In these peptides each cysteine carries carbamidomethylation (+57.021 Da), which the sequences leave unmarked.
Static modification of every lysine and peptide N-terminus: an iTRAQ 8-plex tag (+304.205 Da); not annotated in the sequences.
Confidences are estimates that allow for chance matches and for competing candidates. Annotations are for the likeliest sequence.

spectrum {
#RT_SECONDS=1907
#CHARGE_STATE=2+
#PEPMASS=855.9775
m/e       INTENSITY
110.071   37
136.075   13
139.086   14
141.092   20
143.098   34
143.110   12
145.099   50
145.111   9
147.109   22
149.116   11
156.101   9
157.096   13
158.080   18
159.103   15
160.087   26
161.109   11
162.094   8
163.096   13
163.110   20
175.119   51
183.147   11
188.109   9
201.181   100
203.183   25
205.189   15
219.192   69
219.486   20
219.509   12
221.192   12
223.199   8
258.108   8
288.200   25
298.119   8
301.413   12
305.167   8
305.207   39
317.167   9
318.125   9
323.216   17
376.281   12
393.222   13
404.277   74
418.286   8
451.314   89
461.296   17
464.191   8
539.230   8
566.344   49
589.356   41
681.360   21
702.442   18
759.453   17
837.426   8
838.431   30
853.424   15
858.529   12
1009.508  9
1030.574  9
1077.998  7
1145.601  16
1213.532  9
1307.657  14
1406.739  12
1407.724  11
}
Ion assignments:
mz,ion
451.31,y(1)
566.34,y(2)
681.36,y(3)
853.42,y(5)
1009.51,y(7)
1307.66,y(10)
404.28,b(1)
461.30,b(2)
589.36,b(3)
702.44,b(4)
759.45,b(5)
858.53,b(6)
1030.57,b(8)
1145.60,b(9)
376.28,a(1)
Top hit: VGQLGVGDN[Deamidated]N[Deamidated]K, probability 99%
Modified residues: deamidation on N9 and deamidation on N10 | Elemental formula: C59[13C]14H123N19[15N]2O25 | Mass error: -0.3 ppm | Intensity explained: 31% | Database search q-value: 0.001

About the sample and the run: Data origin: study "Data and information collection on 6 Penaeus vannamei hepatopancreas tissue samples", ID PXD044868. The sample was sourced from Penaeus vannamei. The digesting enzyme was trypsin. MS instrument: Q Exactive HF.